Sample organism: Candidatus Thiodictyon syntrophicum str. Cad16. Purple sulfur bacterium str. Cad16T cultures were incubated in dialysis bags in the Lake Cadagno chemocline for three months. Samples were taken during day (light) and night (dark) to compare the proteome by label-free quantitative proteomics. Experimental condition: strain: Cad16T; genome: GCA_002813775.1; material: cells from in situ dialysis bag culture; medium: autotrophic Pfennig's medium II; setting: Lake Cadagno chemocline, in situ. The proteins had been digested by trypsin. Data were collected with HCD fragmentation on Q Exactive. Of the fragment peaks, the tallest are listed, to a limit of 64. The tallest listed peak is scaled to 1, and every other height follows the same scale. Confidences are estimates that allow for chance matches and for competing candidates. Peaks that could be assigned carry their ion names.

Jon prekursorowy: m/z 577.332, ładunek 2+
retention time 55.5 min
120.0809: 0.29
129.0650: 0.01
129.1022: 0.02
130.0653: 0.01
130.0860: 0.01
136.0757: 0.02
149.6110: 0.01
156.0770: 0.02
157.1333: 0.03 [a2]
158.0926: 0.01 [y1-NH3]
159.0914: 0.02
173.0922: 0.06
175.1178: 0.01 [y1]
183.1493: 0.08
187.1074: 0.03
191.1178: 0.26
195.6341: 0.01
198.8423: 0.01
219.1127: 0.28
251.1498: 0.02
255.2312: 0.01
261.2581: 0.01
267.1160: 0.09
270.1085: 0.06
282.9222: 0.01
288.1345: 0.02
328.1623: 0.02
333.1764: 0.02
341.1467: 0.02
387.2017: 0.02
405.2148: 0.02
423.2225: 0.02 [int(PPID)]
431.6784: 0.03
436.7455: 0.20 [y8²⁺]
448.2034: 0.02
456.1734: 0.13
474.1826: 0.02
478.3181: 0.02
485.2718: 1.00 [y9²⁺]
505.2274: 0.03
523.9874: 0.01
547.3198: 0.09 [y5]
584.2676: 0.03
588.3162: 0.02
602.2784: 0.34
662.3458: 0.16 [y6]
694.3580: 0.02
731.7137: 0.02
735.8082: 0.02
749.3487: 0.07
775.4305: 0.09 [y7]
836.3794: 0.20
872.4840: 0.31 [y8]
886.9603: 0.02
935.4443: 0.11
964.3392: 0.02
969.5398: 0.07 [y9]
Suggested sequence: AIPPIDTTIGR
Confidence in the match: 0.99
Could also be: -
Theoretical neutral mass: 1152.6503 Da | Matched intensity: 43% | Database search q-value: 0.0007 | Protein: DUF11 domain-containing protein (THSYN_08315, A0A2K8U5U5) | Residues: 588-598 | Taxon: Candidatus Thiodictyon | Precursor neutral mass: 1152.649 Da | Order not shown by the fragments: A1-I2, T7-G10
Probable second peptide in the scan: AFVSFPGDADK, 2+, precursor 577.28. Ions: b2 219.11, y3 333.18, b4 405.21, y4 448.20, y5 505.23, y6 602.28, y7 749.35, y8 836.38, y9 935.44